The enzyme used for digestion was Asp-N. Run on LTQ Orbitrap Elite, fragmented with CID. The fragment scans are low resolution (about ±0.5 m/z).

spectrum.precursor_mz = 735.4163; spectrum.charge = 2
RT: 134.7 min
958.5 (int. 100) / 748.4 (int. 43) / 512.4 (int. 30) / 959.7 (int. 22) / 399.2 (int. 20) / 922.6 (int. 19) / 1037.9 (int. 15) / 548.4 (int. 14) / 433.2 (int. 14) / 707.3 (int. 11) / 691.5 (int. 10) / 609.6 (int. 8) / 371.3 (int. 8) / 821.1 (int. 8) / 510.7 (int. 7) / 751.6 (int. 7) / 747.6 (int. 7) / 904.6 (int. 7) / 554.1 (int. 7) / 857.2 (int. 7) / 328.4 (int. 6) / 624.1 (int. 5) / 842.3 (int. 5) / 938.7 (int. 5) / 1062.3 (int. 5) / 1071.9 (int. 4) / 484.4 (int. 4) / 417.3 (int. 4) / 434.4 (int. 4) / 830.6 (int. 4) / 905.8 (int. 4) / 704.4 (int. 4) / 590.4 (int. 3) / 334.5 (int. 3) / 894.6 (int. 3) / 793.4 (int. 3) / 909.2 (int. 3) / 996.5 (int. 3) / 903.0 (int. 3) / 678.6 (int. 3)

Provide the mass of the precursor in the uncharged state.
It comes to 1468.818 Da, via (m/z − 1.00728) × 2.

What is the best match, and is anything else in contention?
DVIALPISIDPGFI
Confidence: very high, 99%

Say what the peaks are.
y9 = 958.5; y7 = 748.4; b5 = 512.4; y9 13C = 959.7; b4 = 399.2; b9 = 922.6; b10 = 1037.9; y5 = 548.4; y4 = 433.2; a4 = 371.3; b9-H2O = 904.6; b3 = 328.4; a5 = 484.4; y4 13C = 434.4; b7-H2O = 704.4; a9 = 894.6

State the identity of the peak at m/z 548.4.
Peak m/z 548.4 -> y5: the last 5 residues (DPGFI), charge 1+.

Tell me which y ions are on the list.
y4, y5, y7 and y9.

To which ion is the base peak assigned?
The annotation at m/z 958.5 is y9, which stands for the last 9 residues (PISIDPGFI), charge 1+.